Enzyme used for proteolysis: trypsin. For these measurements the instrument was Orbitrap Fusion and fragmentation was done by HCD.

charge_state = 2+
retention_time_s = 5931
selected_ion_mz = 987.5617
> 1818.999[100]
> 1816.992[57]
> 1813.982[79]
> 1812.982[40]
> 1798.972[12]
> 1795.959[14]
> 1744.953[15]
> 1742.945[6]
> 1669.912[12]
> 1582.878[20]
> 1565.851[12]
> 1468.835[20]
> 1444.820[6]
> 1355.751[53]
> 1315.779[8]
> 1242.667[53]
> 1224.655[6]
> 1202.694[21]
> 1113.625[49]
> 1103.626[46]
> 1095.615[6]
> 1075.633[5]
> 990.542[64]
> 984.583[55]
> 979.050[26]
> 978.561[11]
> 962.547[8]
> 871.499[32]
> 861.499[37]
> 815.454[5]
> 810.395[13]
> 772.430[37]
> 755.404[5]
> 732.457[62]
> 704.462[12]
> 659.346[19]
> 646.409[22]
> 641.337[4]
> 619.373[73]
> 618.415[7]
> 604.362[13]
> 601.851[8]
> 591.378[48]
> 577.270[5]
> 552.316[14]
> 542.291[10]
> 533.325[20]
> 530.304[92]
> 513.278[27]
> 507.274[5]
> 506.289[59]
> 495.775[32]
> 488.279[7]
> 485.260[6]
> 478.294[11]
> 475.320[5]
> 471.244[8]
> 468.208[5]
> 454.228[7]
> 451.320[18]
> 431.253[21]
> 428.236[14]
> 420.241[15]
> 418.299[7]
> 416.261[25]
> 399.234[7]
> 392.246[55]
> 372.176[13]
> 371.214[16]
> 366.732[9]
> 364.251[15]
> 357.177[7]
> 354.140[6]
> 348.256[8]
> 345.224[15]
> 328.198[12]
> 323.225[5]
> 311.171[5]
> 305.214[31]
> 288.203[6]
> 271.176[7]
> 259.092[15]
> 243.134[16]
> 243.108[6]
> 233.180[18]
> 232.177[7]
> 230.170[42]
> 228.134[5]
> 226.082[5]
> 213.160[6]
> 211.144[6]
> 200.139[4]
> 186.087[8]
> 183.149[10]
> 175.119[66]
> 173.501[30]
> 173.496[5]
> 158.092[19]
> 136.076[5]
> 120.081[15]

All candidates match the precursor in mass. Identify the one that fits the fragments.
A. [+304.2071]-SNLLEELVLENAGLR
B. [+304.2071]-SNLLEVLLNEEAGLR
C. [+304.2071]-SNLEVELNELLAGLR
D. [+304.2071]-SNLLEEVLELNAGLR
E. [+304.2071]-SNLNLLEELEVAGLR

A. b and y ions matched in the spectrum: 24 for A, 14 for B, 10 for C, 20 for D and 10 for E.

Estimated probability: 99%
Marked peaks: y1-NH3 at 158.092, y1 at 175.119, int. NA at 186.087, int. NL-CO at 200.139, int. LV at 213.160, int. NL at 228.134, int. NAG at 243.108, int. LE at 243.134, int. EE at 259.092, y2-NH3 at 271.176, y2 at 288.203, cleaved tag at 305.214, y3-NH3 at 328.198, y3 at 345.224, int. LEN at 357.177, a1 at 364.251, int. LEE at 372.176, b1 at 392.246, y4-NH3 at 399.234, y4 at 416.261, int. EELV at 471.244, a2 at 478.294, int. LLEE at 485.260, b2-H2O at 488.279, b2 at 506.289, y5-NH3 at 513.278, y5 at 530.304, a3 at 591.378, b3 at 619.373, y6-H2O at 641.337, y6 at 659.346, a4 at 704.462, b4 at 732.457, y7-NH3 at 755.404, y7 at 772.430, b5 at 861.499, y8 at 871.499, a6 at 962.547, precursor-H2O 2+ at 978.561, precursor-NH3 2+ at 979.050, y9 at 984.583, b6 at 990.542, a7 at 1075.633, y10-H2O at 1095.615, b7 at 1103.626, y10 at 1113.625, b8 at 1202.694, y11-H2O at 1224.655, y11 at 1242.667, b9 at 1315.779, y12 at 1355.751, b10 at 1444.820, y13 at 1468.835, y14-NH3 at 1565.851, y14 at 1582.878